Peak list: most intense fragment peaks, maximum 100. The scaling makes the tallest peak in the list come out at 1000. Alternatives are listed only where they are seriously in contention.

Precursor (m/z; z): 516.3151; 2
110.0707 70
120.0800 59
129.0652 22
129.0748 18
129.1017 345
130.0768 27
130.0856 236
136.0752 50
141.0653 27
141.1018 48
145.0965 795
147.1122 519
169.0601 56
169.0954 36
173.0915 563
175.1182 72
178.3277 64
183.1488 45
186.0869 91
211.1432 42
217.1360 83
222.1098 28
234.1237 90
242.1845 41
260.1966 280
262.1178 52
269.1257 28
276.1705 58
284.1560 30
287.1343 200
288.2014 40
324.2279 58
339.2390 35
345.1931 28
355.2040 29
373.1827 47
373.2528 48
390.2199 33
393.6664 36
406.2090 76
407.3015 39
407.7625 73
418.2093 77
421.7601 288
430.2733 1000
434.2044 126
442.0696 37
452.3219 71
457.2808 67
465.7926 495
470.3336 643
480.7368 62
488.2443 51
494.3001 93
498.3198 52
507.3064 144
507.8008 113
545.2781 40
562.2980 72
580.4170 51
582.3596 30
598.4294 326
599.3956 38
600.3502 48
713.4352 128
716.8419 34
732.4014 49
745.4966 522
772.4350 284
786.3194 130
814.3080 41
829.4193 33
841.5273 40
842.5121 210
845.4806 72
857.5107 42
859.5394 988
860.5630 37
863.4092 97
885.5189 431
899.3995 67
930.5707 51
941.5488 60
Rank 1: TANFKPILK
Match probability: 0.99
Alternative assignments: none
Modifications: none
Explained intensity: 80%
Backbone bonds with an ion: 7 of 8
Order not fixed by the main ion series: P6-I7
Fragment assignments:
120.0800: immonium F
129.1017: y1-H2O
130.0856: y1-NH3
145.0965: a2
147.1122: y1
173.0915: b2
183.1488: int(PI-CO)
186.0869: int(AN)
211.1432: int(PI)
234.1237: int(NF-CO)
242.1845: y2-H2O
260.1966: y2
262.1178: int(NF)
269.1257: b3-H2O
276.1705: int(FK)
287.1343: b3
324.2279: int(PIL)
339.2390: int(KPI)
373.2528: y6^2
406.2090: a4
421.7601: y7-NH3^2
430.2733: y7^2
434.2044: b4
452.3219: y4-H2O
457.2808: y8-NH3^2
465.7926: y8^2
470.3336: y4
507.3064: precursor-H2O^2
507.8008: precursor-NH3^2
562.2980: b5
598.4294: y5
745.4966: y6
772.4350: b7
842.5121: y7-NH3
859.5394: y7
885.5189: b8
930.5707: y8

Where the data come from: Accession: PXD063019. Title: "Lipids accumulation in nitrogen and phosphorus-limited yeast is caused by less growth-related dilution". The study's record names Yarrowia lipolytica and Rhodotorula toruloides. Proteins were subjected to digestion with trypsin. Fragmentation type: HCD.